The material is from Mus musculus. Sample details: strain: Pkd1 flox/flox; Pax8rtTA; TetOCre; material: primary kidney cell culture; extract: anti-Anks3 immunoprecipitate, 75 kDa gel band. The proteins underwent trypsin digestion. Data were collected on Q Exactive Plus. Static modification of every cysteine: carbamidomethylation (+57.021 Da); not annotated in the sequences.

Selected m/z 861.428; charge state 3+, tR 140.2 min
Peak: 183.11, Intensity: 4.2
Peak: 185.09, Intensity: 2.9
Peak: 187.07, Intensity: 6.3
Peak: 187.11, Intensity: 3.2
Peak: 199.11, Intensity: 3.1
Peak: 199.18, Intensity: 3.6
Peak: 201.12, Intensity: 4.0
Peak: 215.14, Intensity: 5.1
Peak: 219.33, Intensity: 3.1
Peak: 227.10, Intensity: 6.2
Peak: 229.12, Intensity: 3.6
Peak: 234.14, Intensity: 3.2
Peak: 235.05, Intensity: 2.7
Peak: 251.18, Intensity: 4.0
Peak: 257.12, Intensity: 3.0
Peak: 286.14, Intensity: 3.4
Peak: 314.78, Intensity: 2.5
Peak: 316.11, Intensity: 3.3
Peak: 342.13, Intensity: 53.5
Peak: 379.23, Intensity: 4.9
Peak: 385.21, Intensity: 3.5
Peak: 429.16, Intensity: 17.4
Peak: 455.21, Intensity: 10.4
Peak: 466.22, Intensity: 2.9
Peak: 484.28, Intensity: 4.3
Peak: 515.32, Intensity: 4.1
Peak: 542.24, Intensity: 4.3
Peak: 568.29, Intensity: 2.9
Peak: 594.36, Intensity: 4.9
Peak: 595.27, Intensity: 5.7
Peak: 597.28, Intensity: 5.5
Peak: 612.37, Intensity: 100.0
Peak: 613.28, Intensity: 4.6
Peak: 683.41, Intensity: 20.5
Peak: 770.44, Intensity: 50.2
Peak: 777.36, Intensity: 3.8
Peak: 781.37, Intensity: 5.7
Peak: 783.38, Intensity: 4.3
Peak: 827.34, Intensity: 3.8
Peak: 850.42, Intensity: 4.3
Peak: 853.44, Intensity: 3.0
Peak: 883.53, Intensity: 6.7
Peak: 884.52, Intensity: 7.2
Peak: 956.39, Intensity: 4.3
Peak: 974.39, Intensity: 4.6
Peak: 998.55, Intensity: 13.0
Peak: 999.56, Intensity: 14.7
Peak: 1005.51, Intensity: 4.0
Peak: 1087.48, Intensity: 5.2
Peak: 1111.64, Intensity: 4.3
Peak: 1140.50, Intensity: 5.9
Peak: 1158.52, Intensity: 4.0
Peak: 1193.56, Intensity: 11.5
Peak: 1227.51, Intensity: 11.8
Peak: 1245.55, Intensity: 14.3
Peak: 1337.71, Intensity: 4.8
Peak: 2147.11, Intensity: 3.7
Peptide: ELGEGEETELASPEDLLSAPPALSK [fairly high]
PTMs: none
Chemical formula: C111H180N26O44
Intensity explained: 70%
Organism: Mus musculus
Observed mass: 2581.262 Da
Annotated peaks:
- int(SP), 185.09
- int(GE), 187.07
- int(PE-CO), 199.11
- y4-NH3++, 201.12
- a2+, 215.14
- int(PE), 227.10
- int(DL), 229.12
- y2+, 234.14
- int(EGE), 316.11
- int(PED), 342.13
- int(PPAL), 379.23
- int(SPED), 429.16
- int(PEDL), 455.21
- y5+, 515.32
- int(PEDLL), 568.29
- y6-H2O+, 594.36
- y6+, 612.37
- y7+, 683.41
- y8+, 770.44
- b8-H2O+, 827.34
- y9+, 883.53
- b9-H2O+, 956.39
- b9+, 974.39
- b10+, 1087.48
- y11+, 1111.64
- b11-H2O+, 1140.50
- b11+, 1158.52
- b12+, 1245.55